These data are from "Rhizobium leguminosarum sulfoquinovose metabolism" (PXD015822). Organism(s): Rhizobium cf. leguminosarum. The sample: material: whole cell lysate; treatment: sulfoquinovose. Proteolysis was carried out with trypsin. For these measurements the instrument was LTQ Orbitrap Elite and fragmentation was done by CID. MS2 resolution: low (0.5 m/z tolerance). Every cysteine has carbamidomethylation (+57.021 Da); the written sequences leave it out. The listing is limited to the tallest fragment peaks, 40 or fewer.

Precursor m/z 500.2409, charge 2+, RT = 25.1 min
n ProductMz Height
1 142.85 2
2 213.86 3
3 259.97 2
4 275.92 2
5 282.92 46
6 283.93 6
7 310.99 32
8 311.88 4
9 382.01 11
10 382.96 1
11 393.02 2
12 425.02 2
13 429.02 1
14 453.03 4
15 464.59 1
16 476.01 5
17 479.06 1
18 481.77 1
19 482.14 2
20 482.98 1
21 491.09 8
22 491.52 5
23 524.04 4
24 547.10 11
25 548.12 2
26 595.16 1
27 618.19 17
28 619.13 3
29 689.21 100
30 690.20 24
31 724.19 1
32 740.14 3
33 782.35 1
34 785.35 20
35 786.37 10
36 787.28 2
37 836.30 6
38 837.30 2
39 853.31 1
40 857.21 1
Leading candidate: YFAAAAEEK
Confidence: 99%
Modified residues: none
Formula: C46H66N10O15
Bonds covered: 7 of 8
Observed mass: 998.467 Da
Peak labels: 476.01 [y4], 547.10 [y5], 618.19 [y6], 689.21 [y7], 836.30 [y8], 310.99 [b2], 382.01 [b3], 453.03 [b4], 524.04 [b5], 595.16 [b6], 724.19 [b7], 282.92 [a2], 425.02 [a4], 491.09 [p-H2O++], 382.96 [b3 iso1], 548.12 [y5 iso1], 619.13 [y6 iso1], 690.20 [y7 iso1], 837.30 [y8 iso1]